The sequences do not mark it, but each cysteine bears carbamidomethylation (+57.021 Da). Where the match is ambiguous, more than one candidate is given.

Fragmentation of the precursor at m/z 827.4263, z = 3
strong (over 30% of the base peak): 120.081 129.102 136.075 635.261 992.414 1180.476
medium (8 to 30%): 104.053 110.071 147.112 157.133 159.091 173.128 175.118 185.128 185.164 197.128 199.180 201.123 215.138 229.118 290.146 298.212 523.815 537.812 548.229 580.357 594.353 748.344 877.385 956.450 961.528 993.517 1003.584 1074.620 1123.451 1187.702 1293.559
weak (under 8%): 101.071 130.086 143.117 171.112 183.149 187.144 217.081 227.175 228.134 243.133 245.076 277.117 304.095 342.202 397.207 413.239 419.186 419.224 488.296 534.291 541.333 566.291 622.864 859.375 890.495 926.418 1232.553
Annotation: y1+ +R (175.118); y2+ +D (290.146); y3+ +E (419.186); y4+ +E (548.229); y5+ +S (635.261); y6+ +L (748.344); y7+ +E (877.385); y8+ +D (992.414); y9+ +M (1123.451); y10+ +G (1180.476); y11+ +L (1293.559); b4+ (534.291); b7+ +KDI (890.495); b8+ +I (1003.584); b9+ +A (1074.620); b9++ (537.812); b10+ +I (1187.702); b10++ (594.353); y7-H2O+ (859.375); internal LG-CO (143.117); internal IA-CO (157.133); internal LG (171.112); internal LS-CO (173.128); internal IA (185.128); internal II-CO (199.180); internal LS (201.123); internal EL-CO (215.138); internal SE (217.081); internal II (227.175); internal DI (229.118); internal EL (243.133); internal DE (245.076); internal IIA (298.212); internal GMD (304.095); internal DII (342.202); internal DIIA (413.239); immonium M (104.053); immonium Y (136.075)
Possible sequences:
1) YKELKDIIAILGMDELSEEDR (high, 98%)
Molecular formula: C108H178N26O38S; Calculated mass: 2479.2516 Da; Mass error: +2.2 ppm; Explained intensity: 72%; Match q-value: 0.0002

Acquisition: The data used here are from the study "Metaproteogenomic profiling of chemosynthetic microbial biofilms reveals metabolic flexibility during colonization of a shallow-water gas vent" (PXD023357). The sample: organism: microbial mat metagenome (Epsilon- and Gammaproteobacteria); material: filamentous microbial biofilm; setting: shallow-water marine gas vent, about 3 m depth; extract: total protein, Laemmli buffer and urea, in-gel trypsin digest; method: label-free nanoLC-MS/MS, C18, Q Exactive HF, data-dependent acquisition. Enzymatic digestion was performed using trypsin.